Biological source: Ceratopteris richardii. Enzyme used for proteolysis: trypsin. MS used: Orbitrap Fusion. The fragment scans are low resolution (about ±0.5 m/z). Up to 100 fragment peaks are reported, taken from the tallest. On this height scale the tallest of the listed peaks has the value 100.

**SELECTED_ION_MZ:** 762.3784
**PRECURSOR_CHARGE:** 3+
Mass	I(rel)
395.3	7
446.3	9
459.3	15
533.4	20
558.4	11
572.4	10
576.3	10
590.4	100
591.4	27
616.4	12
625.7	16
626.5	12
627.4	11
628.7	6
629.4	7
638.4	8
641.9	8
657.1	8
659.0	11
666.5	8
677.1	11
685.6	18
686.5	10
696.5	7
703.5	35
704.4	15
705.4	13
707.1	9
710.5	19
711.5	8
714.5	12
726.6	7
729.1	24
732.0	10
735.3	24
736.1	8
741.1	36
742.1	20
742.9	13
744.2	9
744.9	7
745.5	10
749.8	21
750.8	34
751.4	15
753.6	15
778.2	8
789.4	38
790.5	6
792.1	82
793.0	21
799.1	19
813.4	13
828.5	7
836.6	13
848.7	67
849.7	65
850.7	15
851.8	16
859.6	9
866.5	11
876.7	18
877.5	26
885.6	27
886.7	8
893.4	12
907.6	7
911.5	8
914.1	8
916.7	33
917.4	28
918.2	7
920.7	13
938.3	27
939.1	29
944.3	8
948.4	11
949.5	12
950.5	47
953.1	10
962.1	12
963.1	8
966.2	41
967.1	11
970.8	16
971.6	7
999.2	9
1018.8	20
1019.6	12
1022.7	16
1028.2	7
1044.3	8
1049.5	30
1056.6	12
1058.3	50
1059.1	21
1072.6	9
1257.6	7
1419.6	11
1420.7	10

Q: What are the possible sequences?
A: AVALVDSFNHSDYYLGSTLGR (confidence 99%)

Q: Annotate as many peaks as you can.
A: 446.3 y4, 533.4 y5, 590.4 y6, 591.4 y6 isotope, 616.4 y11^2, 703.5 y7, 704.4 y7 isotope, 710.5 b13^2, 792.1 b14^2, 848.7 b15^2, 866.5 y8, 907.6 y16-H2O^2, 911.5 b17-H2O^2, 916.7 y16^2, 920.7 b17^2, 966.2 y17^2, 1022.7 y18^2, 1058.3 y19^2, 1419.6 b13, 1420.7 b13 isotope

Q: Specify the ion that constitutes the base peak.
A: The ion observed at m/z 590.4 is y6. It represents the last 6 residues (GSTLGR), charge 1+.